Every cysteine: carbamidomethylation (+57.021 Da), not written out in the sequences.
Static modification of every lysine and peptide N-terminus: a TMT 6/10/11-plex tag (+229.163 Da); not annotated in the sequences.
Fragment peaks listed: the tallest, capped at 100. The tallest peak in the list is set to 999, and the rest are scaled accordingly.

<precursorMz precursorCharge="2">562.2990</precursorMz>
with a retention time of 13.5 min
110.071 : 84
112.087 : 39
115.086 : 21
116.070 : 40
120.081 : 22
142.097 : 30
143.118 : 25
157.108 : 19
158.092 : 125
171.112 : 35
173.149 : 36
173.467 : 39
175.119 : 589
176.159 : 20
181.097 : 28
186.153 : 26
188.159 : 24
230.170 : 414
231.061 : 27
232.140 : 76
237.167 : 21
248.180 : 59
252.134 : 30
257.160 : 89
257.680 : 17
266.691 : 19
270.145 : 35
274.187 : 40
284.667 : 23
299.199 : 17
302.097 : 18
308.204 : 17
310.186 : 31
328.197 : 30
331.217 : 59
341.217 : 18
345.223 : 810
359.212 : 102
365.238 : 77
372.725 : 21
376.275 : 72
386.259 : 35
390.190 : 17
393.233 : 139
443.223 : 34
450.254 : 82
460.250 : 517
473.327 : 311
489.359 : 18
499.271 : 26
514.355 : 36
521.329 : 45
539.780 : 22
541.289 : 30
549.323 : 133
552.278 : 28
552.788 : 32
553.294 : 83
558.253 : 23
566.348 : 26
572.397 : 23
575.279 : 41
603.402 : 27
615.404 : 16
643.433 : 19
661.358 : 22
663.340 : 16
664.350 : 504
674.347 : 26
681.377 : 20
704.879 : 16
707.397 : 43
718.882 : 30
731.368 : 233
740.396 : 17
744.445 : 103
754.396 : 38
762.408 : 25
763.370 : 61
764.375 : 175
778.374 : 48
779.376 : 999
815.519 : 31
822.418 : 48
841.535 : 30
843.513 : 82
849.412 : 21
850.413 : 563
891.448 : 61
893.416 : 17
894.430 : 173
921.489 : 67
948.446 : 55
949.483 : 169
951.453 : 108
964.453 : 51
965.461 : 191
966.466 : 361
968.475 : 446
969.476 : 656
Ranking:
#1 YGVDDAVR (99%)
PTMs: only the fixed ones | Elemental formula: C46[13C]4H79N12[15N]O16 | Calculated monoisotopic mass: 1122.5872 Da | Mass error: -3.4 ppm | Matched intensity: 57% | Cleavages seen: 7 of 7 | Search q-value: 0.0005 | Protein: Putative thiamin pyrophosphate binding protein (CTHT_0021400, G0S3I7) | Protein positions: 381-388 | Organism: Chaetomium thermophilum | Stretches of unproven order: none
Peak assignments: imm R-NH3 (112.087), int(AV-CO) (143.118), y1-H2O+ (157.108), y1-NH3+ (158.092), int(AV) (171.112), y1+ (175.119), cleaved tag (230.170), int(DD) (231.061), y2-NH3+ (257.160), y2+ (274.187), int(DDA) (302.097), y3-NH3+ (328.197), y3+ (345.223), a1+ (365.238), b1+ (393.233), y4-NH3+ (443.223), b2+ (450.254), y4+ (460.250), a3+ (521.329), b3+ (549.323), precursor-H2O++ (553.294), y5-NH3+ (558.253), y5+ (575.279), b4+ (664.350), y6+ (674.347), y7+ (731.368), b5+ (779.376), a6+ (822.418), b6+ (850.413), a7+ (921.489), b7+ (949.483)

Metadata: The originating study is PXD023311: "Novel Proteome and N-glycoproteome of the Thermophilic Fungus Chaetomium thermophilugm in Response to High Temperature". The material is from Thermochaetoides thermophila. Conditions of this sample: strain: CGMCC 3.17990; material: mycelium; medium: CCM medium; time: 3 days growth; temperature: 30, 50 and 55 °C mixed in one TMT set; fraction: 6. Protein cleavage by trypsin. Precursors were fragmented using HCD; instrument: Q Exactive Plus.